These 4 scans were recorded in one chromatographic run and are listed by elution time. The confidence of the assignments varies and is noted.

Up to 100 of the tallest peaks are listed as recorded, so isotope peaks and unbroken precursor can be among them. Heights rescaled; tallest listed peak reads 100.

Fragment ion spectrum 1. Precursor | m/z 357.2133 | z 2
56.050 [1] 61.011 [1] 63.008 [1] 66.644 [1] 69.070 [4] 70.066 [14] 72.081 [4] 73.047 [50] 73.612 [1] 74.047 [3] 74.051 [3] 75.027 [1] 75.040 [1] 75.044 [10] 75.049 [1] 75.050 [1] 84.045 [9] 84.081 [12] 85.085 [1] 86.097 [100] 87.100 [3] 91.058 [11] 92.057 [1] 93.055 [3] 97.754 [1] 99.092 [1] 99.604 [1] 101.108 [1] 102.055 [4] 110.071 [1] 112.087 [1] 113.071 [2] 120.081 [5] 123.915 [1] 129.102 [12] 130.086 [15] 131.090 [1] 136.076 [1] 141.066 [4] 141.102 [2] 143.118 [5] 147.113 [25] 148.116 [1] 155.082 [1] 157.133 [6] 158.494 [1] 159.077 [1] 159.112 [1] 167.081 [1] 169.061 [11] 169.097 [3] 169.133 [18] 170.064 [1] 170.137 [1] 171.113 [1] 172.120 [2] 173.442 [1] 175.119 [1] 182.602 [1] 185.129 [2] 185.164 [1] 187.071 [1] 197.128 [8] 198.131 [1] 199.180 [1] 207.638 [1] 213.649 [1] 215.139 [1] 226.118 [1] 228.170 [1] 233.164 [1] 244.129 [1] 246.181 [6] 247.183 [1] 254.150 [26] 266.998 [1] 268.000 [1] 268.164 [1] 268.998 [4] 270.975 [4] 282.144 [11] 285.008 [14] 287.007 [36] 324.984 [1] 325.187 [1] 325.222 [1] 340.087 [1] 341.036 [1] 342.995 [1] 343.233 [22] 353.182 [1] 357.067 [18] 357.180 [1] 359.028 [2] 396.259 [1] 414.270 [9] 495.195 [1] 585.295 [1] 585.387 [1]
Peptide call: EGIAPVK (confidence 75%); or none of these (confidence 25%)
Ion assignments: 147.113 [y1+], 246.181 [y2+], 343.233 [y3+], 414.270 [y4+], 207.638 [y4++], 187.071 [b2+], 129.102 [y1-H2O+], 130.086 [y1-NH3+], 228.170 [y2-H2O+], 325.222 [y3-H2O+], 396.259 [y4-H2O+], 169.061 [b2-H2O+], 282.144 [b3-H2O+], 353.182 [b4-H2O+], 102.055 [a1+], 159.077 [a2+], 141.102 [int. AP-CO], 143.118 [int. GI-CO], 157.133 [int. IA-CO], 169.097 [int. AP], 169.133 [int. PV-CO], 171.113 [int. GI], 185.129 [int. IA], 197.128 [int. PV], 268.164 [int. APV], 70.066 [P immonium], 72.081 [V immonium], 84.045 [E-H2O immonium], 84.081 [K-NH3 immonium], 86.097 [L/I immonium], 101.108 [K immonium], 85.085 [K-NH3 immonium 13C], 87.100 [L/I immonium 13C], 131.090 [y1-NH3+ 13C], 148.116 [y1+ 13C], 170.064 [b2-H2O+ 13C], 170.137 [int. PV-CO 13C], 198.131 [int. PV 13C], 247.183 [y2+ 13C]

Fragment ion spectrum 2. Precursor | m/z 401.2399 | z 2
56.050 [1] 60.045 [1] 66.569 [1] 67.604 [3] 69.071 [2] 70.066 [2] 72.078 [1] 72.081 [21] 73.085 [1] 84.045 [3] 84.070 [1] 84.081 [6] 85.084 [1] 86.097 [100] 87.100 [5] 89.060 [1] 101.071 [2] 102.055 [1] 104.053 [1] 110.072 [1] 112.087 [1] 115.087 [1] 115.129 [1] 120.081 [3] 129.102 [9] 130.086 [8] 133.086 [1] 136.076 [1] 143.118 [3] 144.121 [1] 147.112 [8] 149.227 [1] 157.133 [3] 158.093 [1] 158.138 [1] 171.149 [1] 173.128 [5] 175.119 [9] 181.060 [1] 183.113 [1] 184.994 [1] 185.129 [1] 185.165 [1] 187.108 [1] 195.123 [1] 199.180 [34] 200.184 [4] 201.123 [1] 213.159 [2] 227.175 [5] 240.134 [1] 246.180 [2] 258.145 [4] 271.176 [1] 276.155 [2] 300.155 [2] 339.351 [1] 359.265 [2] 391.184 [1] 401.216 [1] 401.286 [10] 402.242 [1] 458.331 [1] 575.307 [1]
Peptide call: LIAIDEK (confidence 55%); or none of these (confidence 45%)
Ion assignments: 147.112 [y1+], 276.155 [y2+], 391.184 [y3+], 575.307 [y5+], 227.175 [b2+], 129.102 [y1-H2O+], 130.086 [y1-NH3+], 258.145 [y2-H2O+], 199.180 [a2+], 157.133 [int. IA-CO], 185.129 [int. IA], 300.155 [int. AID], 84.045 [E-H2O immonium], 84.081 [K-NH3 immonium], 86.097 [L/I immonium], 102.055 [E immonium], 85.084 [K-NH3 immonium 13C], 87.100 [L/I immonium 13C], 158.138 [int. IA-CO 13C], 200.184 [a2+ 13C]

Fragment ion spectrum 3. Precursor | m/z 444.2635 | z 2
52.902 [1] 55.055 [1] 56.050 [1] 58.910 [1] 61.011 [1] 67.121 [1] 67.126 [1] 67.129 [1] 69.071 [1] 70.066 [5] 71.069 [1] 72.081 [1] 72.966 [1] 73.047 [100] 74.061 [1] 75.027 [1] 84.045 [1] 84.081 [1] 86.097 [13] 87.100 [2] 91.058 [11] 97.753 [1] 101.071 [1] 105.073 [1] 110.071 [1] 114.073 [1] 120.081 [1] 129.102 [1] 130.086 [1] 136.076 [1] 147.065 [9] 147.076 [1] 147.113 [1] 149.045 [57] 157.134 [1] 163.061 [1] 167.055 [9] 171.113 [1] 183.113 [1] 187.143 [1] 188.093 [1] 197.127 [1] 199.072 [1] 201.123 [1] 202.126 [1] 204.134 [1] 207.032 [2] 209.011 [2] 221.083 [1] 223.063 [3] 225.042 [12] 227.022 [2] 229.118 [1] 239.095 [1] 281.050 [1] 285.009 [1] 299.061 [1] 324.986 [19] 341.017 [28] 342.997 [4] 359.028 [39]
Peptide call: KLIEAEGK (confidence 25%); or none of these (confidence 75%)
Ion assignments: 147.113 [y1+], 204.134 [y2+], 129.102 [y1-H2O+], 130.086 [y1-NH3+], 84.045 [E-H2O immonium], 84.081 [K-NH3 immonium], 86.097 [L/I immonium], 87.100 [L/I immonium 13C]

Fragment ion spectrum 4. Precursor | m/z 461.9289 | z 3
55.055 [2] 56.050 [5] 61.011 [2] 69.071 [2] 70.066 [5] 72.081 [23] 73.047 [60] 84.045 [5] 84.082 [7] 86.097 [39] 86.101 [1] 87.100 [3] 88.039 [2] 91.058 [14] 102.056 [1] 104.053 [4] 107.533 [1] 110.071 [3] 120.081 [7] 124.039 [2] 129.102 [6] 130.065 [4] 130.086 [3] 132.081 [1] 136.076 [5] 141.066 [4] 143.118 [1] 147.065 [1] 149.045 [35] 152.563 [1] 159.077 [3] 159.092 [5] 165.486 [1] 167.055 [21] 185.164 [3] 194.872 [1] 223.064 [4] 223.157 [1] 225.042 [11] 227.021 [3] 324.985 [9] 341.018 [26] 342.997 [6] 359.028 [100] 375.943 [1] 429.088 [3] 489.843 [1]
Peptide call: unidentified

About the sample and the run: The sample was taken from Priestia megaterium NBRC 15308 = ATCC 14581. The study examines the expression of two isoleucyl-tRNA synthetase genes (ileS1, constitutive; ileS2, stress-induced and conferring mupirocin resistance) in Priestia megaterium. Cells were grown under control conditions and with mupirocin, and their proteomes were analysed. Proteomic analysis of Priestia megaterium cells on a Q Exactive mass spectrometer. The peptides result from digestion with trypsin. Data were collected on Q Exactive.